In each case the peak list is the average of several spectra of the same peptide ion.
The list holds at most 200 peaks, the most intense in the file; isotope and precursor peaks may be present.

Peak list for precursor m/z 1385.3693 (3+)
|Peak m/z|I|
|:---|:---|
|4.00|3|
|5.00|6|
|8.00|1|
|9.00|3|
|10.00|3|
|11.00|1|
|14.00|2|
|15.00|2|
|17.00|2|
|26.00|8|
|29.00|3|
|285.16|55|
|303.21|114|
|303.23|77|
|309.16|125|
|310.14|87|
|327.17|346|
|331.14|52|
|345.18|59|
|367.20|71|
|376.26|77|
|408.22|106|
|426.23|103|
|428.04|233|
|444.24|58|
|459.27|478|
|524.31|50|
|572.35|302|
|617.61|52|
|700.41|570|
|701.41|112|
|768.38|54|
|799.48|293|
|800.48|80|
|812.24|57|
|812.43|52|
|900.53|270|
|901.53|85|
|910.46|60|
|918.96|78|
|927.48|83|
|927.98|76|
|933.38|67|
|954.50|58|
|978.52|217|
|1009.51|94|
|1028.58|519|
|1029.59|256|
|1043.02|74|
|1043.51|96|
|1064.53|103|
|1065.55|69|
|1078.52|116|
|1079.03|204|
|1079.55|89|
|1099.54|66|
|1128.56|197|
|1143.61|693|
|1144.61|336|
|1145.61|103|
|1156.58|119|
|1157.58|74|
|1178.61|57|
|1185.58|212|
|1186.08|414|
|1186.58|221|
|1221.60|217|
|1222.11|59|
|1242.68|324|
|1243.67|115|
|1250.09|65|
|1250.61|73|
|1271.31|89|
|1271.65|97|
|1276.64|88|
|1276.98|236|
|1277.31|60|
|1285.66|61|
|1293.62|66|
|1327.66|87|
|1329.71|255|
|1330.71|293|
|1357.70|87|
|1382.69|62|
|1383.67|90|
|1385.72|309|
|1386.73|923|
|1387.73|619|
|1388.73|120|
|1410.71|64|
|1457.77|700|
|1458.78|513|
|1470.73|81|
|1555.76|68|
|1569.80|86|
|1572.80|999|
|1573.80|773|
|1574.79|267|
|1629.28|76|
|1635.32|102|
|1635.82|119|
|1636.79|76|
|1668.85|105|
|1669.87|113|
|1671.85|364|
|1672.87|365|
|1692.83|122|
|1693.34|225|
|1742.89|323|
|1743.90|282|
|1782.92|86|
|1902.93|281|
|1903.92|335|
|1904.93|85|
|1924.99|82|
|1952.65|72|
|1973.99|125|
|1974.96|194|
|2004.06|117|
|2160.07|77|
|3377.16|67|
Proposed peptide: AALAAATTVN(+0.98)GGTVHFKGEVVNAAC(+57.02)AVDAGSVDQTVQLGQVR 85%
PTMs: deamidation on N10 and carbamidomethylation on C25 | Formula: C176H289N53O61S | Monoisotopic mass: 4153.0862 Da | Backbone bonds with an ion: 16 of 41
Peak assignments: 1572.80 is y15 | 1573.80 is y15 M+1 | 1457.77 is y14 | 1143.61 is y10 | 700.41 is y6 | 1028.58 is y9 | 1458.78 is y14 M+1 | 459.27 is y4 | 1672.87 is y16 M+1 | 1671.85 is y16 | 1144.61 is y10 M+1 | 1903.92 is y18 M+1 | 1242.68 is y11 | 1742.89 is y17 | 572.35 is y5 | 799.48 is y7 | 1330.71 is y12 M+1 | 1743.90 is y17 M+1 | 1902.93 is y18 | 900.53 is y8 | 1574.79 is y15 M+2 | 1029.59 is y9 M+1 | 1329.71 is y12 | 1693.34 is y33(2+) M+1 | 1692.83 is y33(2+) | 1635.82 is y32(2+) M+1 | 1243.67 is y11 M+1 | 701.41 is y6 M+1 | 1145.61 is y10 M+2 | 1635.32 is y32(2+) | 1327.66 is y26-17(2+) | 1904.93 is y18 M+2 | 901.53 is y8 M+1 | 800.48 is y7 M+1 | 1555.76 is y15-17 | 345.18 is internal AATT | 285.16 is internal VNA | 331.14 is internal C(+57.02)AV

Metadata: Taxonomy: Escherichia coli. Peptide fragmentation: HCD.